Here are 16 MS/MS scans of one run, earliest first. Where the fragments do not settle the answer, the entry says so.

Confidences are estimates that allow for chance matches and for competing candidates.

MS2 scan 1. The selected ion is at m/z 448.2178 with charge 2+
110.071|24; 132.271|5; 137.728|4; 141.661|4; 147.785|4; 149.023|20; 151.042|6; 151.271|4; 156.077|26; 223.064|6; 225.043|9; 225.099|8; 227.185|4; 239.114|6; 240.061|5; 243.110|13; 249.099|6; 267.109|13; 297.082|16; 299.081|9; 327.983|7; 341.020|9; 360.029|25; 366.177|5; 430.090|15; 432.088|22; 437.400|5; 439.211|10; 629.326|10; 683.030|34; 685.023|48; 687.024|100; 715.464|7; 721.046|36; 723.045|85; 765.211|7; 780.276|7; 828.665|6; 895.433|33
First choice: HEVSTVSH
Reliability: 70%
What each peak is:
m/z 156.077: y1
m/z 243.110: y2
m/z 629.326: y6
m/z 267.109: b2
m/z 366.177: b3
m/z 225.099: y2-H2O
m/z 249.099: b2-H2O
m/z 239.114: a2
m/z 439.211: parent-H2O^2
m/z 895.433: parent
m/z 110.071: immonium H

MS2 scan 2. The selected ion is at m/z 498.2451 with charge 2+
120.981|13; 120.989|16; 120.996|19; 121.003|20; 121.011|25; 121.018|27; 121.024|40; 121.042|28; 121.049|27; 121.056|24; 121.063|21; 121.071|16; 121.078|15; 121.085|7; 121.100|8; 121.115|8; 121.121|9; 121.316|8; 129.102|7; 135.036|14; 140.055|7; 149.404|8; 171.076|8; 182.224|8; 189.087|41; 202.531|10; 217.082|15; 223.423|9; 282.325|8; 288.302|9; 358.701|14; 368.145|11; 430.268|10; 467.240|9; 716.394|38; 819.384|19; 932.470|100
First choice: no confident match

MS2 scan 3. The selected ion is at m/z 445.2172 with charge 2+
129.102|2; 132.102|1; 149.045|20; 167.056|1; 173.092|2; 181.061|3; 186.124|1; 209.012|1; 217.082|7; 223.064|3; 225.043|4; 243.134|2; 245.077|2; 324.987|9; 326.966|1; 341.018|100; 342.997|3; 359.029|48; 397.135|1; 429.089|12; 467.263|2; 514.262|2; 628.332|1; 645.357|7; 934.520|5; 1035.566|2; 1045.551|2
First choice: EDIRDEL
Reliability: 40%
Other contenders: DEGKAQEL (10%)
What each peak is (best match):
m/z 132.102: y1
m/z 645.357: y5
m/z 245.077: b2
m/z 514.262: b4
m/z 243.134: y2-H2O
m/z 628.332: y5-NH3
m/z 217.082: a2

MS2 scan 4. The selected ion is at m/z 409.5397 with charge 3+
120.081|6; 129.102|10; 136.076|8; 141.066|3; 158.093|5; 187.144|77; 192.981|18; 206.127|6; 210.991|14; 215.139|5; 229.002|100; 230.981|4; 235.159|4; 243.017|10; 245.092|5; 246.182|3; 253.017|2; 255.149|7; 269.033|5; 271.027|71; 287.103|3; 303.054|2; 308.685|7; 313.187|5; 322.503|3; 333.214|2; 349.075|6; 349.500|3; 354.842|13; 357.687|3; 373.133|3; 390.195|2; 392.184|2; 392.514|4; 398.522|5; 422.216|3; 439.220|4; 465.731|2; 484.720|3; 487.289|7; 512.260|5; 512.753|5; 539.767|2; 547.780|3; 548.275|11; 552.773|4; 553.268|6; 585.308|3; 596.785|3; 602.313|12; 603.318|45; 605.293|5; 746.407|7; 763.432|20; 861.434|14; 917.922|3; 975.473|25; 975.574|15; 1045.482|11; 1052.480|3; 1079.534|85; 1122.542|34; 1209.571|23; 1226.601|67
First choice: none found

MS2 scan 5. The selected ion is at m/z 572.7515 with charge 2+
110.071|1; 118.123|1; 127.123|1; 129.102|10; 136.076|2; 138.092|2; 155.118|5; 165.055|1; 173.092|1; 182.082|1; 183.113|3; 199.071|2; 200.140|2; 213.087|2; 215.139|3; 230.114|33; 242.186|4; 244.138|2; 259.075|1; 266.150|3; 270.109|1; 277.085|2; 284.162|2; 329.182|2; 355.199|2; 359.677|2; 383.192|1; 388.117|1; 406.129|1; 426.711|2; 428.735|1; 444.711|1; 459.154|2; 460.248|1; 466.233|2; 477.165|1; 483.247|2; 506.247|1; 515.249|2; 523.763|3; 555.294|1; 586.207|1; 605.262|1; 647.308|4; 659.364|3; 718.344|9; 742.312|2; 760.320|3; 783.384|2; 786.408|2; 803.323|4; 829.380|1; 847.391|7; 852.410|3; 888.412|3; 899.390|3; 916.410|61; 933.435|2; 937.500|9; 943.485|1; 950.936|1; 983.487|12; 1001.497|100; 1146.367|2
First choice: unidentified

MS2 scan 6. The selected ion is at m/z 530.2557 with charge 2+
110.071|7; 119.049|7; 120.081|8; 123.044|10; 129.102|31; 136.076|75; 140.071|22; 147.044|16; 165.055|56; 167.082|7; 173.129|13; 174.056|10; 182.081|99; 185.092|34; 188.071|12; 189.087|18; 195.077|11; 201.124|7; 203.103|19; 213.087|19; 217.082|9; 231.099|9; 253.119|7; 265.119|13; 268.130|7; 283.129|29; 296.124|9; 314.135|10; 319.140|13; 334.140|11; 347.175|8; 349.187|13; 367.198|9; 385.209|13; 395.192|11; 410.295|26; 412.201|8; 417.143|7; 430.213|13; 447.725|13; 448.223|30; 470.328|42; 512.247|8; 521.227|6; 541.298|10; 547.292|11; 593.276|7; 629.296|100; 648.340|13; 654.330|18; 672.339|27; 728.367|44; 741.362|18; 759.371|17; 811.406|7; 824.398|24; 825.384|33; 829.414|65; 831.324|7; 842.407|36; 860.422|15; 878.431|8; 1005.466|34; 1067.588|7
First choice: ETTVKMSTY
Reliability: 98%
Elemental formula: C45H74N10O17S | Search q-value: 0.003 | Order not fixed by the main ion series: E1-T2, K5-S7
What each peak is:
m/z 182.081: y1
m/z 283.129: y2
m/z 629.296: y5
m/z 728.367: y6
m/z 829.414: y7
m/z 231.099: b2
m/z 878.431: b8
m/z 265.119: y2-H2O
m/z 811.406: y7-H2O
m/z 213.087: b2-H2O
m/z 314.135: b3-H2O
m/z 541.298: b5-H2O
m/z 672.339: b6-H2O
m/z 759.371: b7-H2O
m/z 860.422: b8-H2O
m/z 203.103: a2
m/z 173.129: int TV-CO
m/z 189.087: int ST
m/z 201.124: int TV
m/z 347.175: int KMS
m/z 448.223: int KMST
m/z 136.076: immonium Y

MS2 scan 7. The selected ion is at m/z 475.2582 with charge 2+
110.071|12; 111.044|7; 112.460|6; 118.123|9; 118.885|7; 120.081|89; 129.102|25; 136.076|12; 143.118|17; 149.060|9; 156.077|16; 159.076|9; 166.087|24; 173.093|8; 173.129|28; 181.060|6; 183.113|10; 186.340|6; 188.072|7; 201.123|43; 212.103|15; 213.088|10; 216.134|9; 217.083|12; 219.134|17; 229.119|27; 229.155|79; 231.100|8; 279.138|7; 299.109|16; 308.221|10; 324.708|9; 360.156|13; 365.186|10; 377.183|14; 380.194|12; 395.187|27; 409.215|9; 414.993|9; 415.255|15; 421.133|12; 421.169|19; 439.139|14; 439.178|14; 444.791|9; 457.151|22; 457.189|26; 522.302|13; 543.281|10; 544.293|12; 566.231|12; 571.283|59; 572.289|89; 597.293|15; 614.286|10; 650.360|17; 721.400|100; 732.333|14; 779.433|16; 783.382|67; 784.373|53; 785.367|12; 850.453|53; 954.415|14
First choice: VEAQIRSF
Reliability: 98%
Elemental formula: C42H68N12O13 | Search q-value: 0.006 | Order not fixed by the main ion series: R6-S7
What each peak is:
m/z 166.087: y1
m/z 409.215: y3
m/z 522.302: y4
m/z 650.360: y5
m/z 721.400: y6
m/z 850.453: y7
m/z 229.119: b2
m/z 201.123: a2
m/z 120.081: immonium F

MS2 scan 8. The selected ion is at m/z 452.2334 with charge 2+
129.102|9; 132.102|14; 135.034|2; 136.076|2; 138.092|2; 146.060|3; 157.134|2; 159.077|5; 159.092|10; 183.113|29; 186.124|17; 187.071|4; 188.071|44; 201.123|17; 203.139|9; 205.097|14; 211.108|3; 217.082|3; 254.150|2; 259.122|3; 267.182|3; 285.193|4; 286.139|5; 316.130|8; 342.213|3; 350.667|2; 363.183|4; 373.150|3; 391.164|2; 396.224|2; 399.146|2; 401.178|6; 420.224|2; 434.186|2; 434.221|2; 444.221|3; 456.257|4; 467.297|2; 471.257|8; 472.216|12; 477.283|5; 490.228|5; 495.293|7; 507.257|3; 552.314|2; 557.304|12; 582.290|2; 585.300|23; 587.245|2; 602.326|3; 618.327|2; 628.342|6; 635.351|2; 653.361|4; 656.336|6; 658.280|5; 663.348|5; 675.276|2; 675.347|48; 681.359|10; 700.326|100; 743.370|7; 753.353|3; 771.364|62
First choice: EVGKVGEW
Reliability: 98%
Elemental formula: C41H62N10O13 | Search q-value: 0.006 | Order not fixed by the main ion series: E1-V2, G6-E7
What each peak is:
m/z 205.097: y1
m/z 391.164: y3
m/z 490.228: y4
m/z 618.327: y5
m/z 675.347: y6
m/z 286.139: b3
m/z 316.130: y2-H2O
m/z 373.150: y3-H2O
m/z 472.216: y4-H2O
m/z 211.108: b2-H2O
m/z 396.224: b4-H2O
m/z 495.293: b5-H2O
m/z 552.314: b6-H2O
m/z 681.359: b7-H2O
m/z 201.123: a2
m/z 285.193: int VGK
m/z 342.213: int GKVG
m/z 159.092: immonium W

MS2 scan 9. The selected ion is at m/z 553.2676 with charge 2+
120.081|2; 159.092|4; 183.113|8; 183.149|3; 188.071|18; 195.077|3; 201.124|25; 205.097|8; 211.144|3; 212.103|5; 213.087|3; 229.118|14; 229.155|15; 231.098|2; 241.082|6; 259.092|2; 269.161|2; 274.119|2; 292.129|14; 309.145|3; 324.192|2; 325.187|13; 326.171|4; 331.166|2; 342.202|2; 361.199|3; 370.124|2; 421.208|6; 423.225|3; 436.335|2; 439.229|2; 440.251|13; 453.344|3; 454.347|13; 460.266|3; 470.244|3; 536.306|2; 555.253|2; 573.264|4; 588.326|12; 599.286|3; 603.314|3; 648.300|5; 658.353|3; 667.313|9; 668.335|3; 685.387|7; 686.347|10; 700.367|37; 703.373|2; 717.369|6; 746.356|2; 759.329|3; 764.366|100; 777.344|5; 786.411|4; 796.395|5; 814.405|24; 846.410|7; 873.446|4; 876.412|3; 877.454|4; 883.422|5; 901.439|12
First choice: unidentified
Seems to contain ions of: EVIPPM[Oxidation]KEF, 2+, precursor 553.28. Ions: b2 229.118, b3 342.202, y3 423.225, b5 536.306, y5 667.313, y6 764.366, y7 877.454

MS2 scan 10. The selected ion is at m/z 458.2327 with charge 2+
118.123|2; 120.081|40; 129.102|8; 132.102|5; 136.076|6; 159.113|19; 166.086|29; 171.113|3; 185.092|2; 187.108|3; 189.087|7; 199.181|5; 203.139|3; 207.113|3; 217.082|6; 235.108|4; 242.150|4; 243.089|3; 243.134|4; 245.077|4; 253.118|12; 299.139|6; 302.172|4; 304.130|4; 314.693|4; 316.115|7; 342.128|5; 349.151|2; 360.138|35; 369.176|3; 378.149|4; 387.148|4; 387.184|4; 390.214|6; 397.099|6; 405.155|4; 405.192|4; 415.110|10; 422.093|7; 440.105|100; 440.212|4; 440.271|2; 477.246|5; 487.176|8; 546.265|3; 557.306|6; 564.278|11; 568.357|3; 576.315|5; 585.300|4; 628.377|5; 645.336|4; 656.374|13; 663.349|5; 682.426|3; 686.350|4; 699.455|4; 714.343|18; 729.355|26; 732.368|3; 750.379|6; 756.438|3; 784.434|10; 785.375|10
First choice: SVKGGFSSF
Reliability: 75%
What each peak is:
m/z 166.086: y1
m/z 253.118: y2
m/z 729.355: y7
m/z 187.108: b2
m/z 576.315: b6
m/z 663.349: b7
m/z 750.379: b8
m/z 235.108: y2-H2O
m/z 645.336: b7-H2O
m/z 732.368: b8-H2O
m/z 159.113: a2
m/z 349.151: int GGFS
m/z 390.214: int KGGF
m/z 120.081: immonium F

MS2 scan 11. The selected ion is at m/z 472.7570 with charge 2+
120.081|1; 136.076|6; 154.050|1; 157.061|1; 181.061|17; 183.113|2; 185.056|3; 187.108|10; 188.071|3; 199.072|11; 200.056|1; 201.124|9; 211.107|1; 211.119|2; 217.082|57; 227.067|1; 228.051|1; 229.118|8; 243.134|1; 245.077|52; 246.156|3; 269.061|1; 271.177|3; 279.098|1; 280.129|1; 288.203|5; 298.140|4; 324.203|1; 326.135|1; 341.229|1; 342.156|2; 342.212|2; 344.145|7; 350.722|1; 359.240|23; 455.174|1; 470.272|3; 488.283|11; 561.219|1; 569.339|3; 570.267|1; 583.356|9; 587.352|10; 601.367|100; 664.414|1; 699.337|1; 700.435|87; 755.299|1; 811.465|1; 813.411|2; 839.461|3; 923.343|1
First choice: DEVELARI
Reliability: 85%
Elemental formula: C40H69N11O15 | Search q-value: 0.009 | Order not fixed by the main ion series: D1-E2, E4-L5
What each peak is:
m/z 288.203: y2
m/z 359.240: y3
m/z 601.367: y5
m/z 700.435: y6
m/z 350.722: y6^2
m/z 245.077: b2
m/z 344.145: b3
m/z 813.411: b7
m/z 271.177: y2-NH3
m/z 341.229: y3-H2O
m/z 342.212: y3-NH3
m/z 583.356: y5-H2O
m/z 811.465: y7-H2O
m/z 227.067: b2-H2O
m/z 326.135: b3-H2O
m/z 455.174: b4-H2O
m/z 217.082: a2
m/z 201.124: int EV-CO
m/z 211.107: int EV-H2O
m/z 229.118: int EV
m/z 243.134: int EL
m/z 470.272: int ELAR

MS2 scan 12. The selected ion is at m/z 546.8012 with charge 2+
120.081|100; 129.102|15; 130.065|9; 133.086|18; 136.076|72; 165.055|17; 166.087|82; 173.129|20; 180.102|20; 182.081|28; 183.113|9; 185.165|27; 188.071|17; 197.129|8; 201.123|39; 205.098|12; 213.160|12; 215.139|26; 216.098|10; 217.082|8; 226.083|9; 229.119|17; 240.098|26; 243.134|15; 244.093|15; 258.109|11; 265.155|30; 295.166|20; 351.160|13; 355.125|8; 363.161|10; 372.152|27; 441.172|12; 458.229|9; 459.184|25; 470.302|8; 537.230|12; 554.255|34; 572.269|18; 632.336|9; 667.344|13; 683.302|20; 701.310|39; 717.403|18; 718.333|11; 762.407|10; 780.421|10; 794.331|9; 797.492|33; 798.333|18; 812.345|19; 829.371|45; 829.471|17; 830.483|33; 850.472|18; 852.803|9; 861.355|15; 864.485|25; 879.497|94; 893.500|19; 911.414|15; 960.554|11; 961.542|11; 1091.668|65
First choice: EVQTLLNIY
Reliability: 45%
What each peak is:
m/z 182.081: y1
m/z 295.166: y2
m/z 864.485: y7
m/z 229.119: b2
m/z 458.229: b4
m/z 780.421: b7-H2O
m/z 201.123: a2
m/z 136.076: immonium Y
Probably co-isolated: NEQSLEQVF, 2+, precursor 547.26. Ions: y1 166.087, b2 244.093, y2 265.155, b3 372.152, b4 459.184, b5 572.269, b6 701.310, b7 829.371

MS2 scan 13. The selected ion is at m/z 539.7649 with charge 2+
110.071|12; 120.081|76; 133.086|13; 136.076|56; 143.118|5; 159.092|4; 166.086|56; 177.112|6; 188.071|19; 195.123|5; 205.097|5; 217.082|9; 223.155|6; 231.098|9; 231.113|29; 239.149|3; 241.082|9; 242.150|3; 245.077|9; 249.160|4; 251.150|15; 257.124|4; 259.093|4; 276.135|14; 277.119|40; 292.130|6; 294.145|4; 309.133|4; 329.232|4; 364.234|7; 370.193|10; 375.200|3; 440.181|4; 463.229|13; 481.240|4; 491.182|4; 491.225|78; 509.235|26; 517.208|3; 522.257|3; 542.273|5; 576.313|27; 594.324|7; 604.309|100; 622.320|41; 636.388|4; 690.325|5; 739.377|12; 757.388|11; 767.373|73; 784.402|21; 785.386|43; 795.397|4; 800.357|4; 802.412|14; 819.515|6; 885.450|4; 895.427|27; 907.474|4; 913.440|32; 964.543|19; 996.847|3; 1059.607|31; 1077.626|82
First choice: EEIHIYQF
Reliability: 95%
Elemental formula: C51H71N11O15 | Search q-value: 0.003 | Order not fixed by the main ion series: I3-H4
What each peak is:
m/z 166.086: y1
m/z 294.145: y2
m/z 259.093: b2
m/z 509.235: b4
m/z 622.320: b5
m/z 785.386: b6
m/z 913.440: b7
m/z 276.135: y2-H2O
m/z 277.119: y2-NH3
m/z 440.181: y3-NH3
m/z 690.325: y5-NH3
m/z 241.082: b2-H2O
m/z 491.225: b4-H2O
m/z 604.309: b5-H2O
m/z 767.373: b6-H2O
m/z 895.427: b7-H2O
m/z 231.098: a2
m/z 481.240: a4
m/z 594.324: a5
m/z 757.388: a6
m/z 885.450: a7
m/z 223.155: int IH-CO
m/z 251.150: int IH
m/z 292.130: int YQ
m/z 364.234: int IHI
m/z 542.273: int HIYQ
m/z 110.071: immonium H
m/z 120.081: immonium F
m/z 136.076: immonium Y

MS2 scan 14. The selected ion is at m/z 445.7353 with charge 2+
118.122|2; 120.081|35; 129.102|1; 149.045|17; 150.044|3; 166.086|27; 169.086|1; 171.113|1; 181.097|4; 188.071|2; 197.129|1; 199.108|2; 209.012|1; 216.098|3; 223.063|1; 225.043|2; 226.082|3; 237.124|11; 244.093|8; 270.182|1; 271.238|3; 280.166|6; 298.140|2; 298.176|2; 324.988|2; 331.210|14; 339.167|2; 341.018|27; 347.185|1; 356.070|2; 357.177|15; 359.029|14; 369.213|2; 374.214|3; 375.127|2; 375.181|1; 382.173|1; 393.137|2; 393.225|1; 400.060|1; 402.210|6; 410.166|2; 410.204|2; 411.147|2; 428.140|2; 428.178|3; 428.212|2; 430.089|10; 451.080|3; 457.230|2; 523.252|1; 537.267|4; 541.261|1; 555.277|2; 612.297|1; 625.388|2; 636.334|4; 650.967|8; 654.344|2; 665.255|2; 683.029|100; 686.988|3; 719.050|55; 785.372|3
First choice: NELPTVAF
Reliability: 85%
Elemental formula: C41H63N9O13 | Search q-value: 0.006 | Order not fixed by the main ion series: N1-E2, P4-T5
What each peak is:
m/z 166.086: y1
m/z 237.124: y2
m/z 244.093: b2
m/z 357.177: b3
m/z 555.277: b5
m/z 654.344: b6
m/z 226.082: b2-H2O
m/z 339.167: b3-H2O
m/z 537.267: b5-H2O
m/z 636.334: b6-H2O
m/z 216.098: a2
m/z 280.166: int PTV-H2O
m/z 298.176: int PTV
m/z 369.213: int PTVA
m/z 120.081: immonium F

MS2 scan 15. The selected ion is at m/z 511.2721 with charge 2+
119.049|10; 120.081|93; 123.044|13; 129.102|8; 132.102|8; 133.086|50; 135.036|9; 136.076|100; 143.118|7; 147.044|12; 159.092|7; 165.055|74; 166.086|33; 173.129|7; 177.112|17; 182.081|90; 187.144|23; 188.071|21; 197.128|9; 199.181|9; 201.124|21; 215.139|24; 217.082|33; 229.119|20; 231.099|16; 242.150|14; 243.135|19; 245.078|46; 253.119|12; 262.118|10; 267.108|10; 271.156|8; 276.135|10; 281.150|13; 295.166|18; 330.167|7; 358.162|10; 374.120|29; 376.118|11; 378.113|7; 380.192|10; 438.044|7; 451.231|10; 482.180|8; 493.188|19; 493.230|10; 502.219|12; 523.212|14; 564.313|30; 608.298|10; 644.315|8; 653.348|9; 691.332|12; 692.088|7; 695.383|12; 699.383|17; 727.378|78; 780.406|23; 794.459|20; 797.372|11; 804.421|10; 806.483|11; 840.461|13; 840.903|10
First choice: HELLAYLY
Reliability: 85%
Elemental formula: C50H72N10O13 | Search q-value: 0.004 | Order not fixed by the main ion series: H1-E2, L4-A5
What each peak is:
m/z 182.081: y1
m/z 295.166: y2
m/z 267.108: b2
m/z 380.192: b3
m/z 564.313: b5
m/z 727.378: b6
m/z 840.461: b7
m/z 699.383: a6
m/z 136.076: immonium Y

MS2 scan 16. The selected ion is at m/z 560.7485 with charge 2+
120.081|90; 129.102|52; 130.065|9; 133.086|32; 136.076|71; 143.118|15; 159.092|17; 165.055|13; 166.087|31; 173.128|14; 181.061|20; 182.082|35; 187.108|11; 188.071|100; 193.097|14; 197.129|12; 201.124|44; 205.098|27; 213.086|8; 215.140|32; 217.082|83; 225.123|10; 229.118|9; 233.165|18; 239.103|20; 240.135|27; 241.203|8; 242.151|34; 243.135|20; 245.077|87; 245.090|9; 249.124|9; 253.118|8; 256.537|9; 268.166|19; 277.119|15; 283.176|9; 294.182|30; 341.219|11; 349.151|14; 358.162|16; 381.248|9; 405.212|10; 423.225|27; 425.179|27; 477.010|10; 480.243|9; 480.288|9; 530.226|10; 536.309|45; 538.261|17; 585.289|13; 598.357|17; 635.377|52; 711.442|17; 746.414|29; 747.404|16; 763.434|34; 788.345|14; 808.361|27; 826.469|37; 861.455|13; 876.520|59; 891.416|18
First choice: DTAHIFCQW
Reliability: 70%
What each peak is:
m/z 205.098: y1
m/z 217.082: b2
m/z 425.179: b4
m/z 538.261: b5
m/z 788.345: b7
m/z 120.081: immonium F
m/z 159.092: immonium W
Probably co-isolated: DELQVLEKF, 2+, precursor 560.80. Ions: y1 166.087, b2 245.077, y2 294.182, b3 358.162, y3 423.225, y4 536.309, b5 585.289, y5 635.377, y6 763.434, y7 876.520

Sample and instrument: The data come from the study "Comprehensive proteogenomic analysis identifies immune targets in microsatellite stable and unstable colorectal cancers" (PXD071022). Sampled organism(s): Homo sapiens. The spectra come from peptides that were not subjected to protease digestion. Instrument for these spectra: Orbitrap Ascend.